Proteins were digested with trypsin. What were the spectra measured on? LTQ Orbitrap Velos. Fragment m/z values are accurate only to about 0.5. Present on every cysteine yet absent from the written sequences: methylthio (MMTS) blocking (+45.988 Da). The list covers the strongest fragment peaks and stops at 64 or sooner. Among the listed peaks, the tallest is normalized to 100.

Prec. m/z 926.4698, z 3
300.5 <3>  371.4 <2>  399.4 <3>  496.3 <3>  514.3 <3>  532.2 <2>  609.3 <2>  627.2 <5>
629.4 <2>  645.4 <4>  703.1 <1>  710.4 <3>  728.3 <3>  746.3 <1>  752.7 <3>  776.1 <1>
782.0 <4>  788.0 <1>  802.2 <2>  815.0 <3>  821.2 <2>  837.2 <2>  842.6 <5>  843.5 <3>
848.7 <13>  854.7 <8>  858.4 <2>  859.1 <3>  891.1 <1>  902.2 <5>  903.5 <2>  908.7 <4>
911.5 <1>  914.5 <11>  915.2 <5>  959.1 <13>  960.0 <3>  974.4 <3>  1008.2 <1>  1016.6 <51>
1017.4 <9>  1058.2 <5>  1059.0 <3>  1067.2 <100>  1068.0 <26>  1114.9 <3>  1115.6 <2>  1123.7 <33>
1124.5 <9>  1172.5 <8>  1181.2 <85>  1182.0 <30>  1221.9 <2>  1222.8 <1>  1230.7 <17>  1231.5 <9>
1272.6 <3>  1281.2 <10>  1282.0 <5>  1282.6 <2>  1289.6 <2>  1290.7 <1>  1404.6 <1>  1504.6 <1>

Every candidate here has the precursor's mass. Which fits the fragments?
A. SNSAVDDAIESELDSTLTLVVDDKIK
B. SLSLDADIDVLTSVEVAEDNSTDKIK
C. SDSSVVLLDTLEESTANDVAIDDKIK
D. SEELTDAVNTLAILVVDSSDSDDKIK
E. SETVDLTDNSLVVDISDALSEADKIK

Answer: E

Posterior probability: 0.99
Fragment ions:
- 903.5: y8
- 974.4: y9
- 752.7: y14++
- 802.2: y15++
- 858.4: y16++
- 902.2: y17++
- 959.1: y18++
- 1016.6: y19++
- 1067.2: y20++
- 1123.7: y21++
- 1181.2: y22++
- 1230.7: y23++
- 1281.2: y24++
- 854.7: y24+++
- 532.2: b5
- 848.7: y24-H2O+++
- 514.3: b5-H2O
- 627.2: b6-H2O
- 728.3: b7-H2O
- 1172.5: y22-H2O++ or y22-NH3++